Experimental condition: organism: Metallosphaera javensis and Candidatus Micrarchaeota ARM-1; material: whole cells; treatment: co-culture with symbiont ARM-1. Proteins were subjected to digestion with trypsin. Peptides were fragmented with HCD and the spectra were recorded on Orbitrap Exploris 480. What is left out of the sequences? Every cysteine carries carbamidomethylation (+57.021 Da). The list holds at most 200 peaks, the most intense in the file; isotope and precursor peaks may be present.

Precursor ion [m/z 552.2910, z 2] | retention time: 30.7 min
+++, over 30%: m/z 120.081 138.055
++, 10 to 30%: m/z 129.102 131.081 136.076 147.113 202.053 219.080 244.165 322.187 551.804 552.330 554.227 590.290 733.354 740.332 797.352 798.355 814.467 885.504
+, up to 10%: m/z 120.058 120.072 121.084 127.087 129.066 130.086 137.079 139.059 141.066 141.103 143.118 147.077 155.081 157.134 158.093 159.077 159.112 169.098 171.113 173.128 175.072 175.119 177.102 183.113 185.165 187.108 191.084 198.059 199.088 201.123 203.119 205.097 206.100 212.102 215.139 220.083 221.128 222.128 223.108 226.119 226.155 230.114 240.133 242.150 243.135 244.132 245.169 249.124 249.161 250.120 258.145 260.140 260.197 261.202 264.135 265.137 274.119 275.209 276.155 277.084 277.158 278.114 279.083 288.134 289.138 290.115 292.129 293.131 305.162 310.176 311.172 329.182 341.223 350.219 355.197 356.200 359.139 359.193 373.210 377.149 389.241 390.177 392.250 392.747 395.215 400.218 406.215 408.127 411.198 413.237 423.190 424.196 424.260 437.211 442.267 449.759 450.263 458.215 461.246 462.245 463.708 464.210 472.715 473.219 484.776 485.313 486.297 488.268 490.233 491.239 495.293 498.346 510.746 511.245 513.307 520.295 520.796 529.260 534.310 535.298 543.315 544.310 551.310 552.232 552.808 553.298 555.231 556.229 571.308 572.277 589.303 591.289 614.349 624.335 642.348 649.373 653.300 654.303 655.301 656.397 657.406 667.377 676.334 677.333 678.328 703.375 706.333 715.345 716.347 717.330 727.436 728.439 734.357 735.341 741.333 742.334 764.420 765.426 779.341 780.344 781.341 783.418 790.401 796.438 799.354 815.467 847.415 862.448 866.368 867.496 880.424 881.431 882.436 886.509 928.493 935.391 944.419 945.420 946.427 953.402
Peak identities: 129.10 [y1-H2O+], 130.09 [y1-NH3+], 147.11 [y1+], 155.08 [b2-CH4SO+], 191.08 [a2+], 219.08 [b2+], 220.08 [b2+ M+1], 226.12 [b3-CH4SO+], 226.16 [y2-H2O+], 244.17 [y2+], 245.17 [y2+ M+1], 290.12 [b3+], 355.20 [y3-H2O+], 356.20 [y3-H2O+ M+1], 359.14 [b4-H2O+], 373.21 [y3+], 377.15 [b4+], 486.30 [y4+], 520.30 [parent-CH4SO++], 520.80 [parent-CH4SO++ M+1], 543.32 [y5+], 656.40 [y6+], 657.41 [y6+ M+1], 667.38 [b8-CH4SO+], 727.44 [y7+], 728.44 [y7+ M+1], 814.47 [y8+], 815.47 [y8+ M+1], 867.50 [y9-H2O+], 885.50 [y9+], 886.51 [y9+ M+1]
Proposed sequence: AM[Oxidation]ASALGLEPK
Assignment confidence: 99%
Theoretical neutral mass: 1102.5692 Da; Error: -1.6 ppm; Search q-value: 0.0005; Residues whose order the peaks leave open: A1-M2
Likely interfering peptide: KGEFESGMSLEGQTR, charge 3, m/z 552.59; its peaks: 175.12 [y1+], 461.25 [y4+], 590.29 [y5+], 703.38 [y6+], 790.40 [y7+], 866.37 [b8+], 953.40 [b9+]